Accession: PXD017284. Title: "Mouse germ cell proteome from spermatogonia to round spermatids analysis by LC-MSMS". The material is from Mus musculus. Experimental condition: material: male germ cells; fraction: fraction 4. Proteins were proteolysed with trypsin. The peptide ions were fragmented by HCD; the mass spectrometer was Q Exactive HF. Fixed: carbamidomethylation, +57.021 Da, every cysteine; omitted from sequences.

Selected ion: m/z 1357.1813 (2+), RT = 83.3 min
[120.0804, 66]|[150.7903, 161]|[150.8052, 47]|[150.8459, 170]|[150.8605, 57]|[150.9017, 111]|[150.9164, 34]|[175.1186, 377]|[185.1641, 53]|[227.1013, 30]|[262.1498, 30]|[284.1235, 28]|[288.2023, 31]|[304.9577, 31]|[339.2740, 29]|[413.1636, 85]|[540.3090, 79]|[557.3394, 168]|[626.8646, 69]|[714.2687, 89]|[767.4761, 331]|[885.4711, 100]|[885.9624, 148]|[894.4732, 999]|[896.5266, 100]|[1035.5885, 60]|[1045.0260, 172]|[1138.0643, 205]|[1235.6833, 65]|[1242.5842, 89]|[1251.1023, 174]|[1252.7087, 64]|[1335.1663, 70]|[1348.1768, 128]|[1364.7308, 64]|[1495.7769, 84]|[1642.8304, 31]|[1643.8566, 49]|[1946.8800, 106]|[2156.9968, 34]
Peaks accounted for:
ion	m/z
immonium F	120.0804
y1	175.1186
a2	185.1641
int. PE	227.1013
int. PEG	284.1235
y2	288.2023
int. PEGE	413.1636
y5-NH3	540.3090
y5	557.3394
y11^2	626.8646
int. PEGEWD	714.2687
y7	767.4761
y15-H2O^2	885.4711
y15-NH3^2	885.9624
y15^2	894.4732
y8	896.5266
y9-NH3	1035.5885
y17^2	1045.0260
y19^2	1138.0643
y21-NH3^2	1242.5842
y21^2	1251.1023
prec-H2O^2	1348.1768
y12-NH3	1364.7308
y13-NH3	1495.7769
b16	1946.8800
b18	2156.9968
Match: IVPEGEWDQFMESLREPLPATLR
Assignment confidence: 0.90
Mods: none | Formula: C122H189N31O37S | Precursor error: -3.7 ppm | Share of listed intensity explained: 80% | Protein's organism: Mus musculus | Measured neutral mass: 2712.348 Da | Order not shown by the fragments: I1-V2, P3-E4, G5-E6, W7-D8, Q9-E12, S13-R15, P17-L18, P19-T21